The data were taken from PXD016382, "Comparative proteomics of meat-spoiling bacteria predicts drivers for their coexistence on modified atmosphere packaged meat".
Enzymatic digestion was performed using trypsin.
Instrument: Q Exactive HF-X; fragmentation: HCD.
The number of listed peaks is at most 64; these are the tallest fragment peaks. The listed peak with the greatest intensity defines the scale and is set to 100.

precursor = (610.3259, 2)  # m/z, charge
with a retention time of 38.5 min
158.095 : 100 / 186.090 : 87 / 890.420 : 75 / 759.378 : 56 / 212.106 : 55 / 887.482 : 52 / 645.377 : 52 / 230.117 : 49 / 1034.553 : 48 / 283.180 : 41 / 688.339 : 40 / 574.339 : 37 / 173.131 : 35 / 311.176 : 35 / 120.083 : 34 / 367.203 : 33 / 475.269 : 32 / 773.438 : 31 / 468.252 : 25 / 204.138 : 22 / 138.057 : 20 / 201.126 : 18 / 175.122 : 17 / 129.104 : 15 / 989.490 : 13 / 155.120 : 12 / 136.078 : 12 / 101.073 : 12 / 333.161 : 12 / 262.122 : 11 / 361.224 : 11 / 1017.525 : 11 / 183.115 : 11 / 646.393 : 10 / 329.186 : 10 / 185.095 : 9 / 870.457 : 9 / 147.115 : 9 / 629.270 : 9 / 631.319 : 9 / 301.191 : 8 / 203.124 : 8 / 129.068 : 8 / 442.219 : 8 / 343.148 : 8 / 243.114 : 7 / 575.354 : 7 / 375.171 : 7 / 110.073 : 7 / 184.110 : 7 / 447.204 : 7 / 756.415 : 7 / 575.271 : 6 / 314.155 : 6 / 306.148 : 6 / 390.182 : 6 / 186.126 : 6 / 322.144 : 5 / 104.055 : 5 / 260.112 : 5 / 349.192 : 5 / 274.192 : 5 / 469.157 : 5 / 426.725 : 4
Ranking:
- (cam)-GAFNQAVNSVR - toss-up
Ion assignments: {"175.122": "y1", "274.192": "y2", "361.224": "y3", "475.269": "y4", "574.339": "y5", "645.377": "y6", "773.438": "y7", "887.482": "y8", "1034.553": "y9", "186.090": "b2", "333.161": "b3", "447.204": "b4", "575.271": "b5", "756.415": "y7-NH3", "870.457": "y8-NH3", "1017.525": "y9-NH3", "158.095": "a2", "243.114": "NQ internal", "262.122": "FN internal", "390.182": "FNQ internal", "101.073": "Q immonium", "120.083": "F immonium"}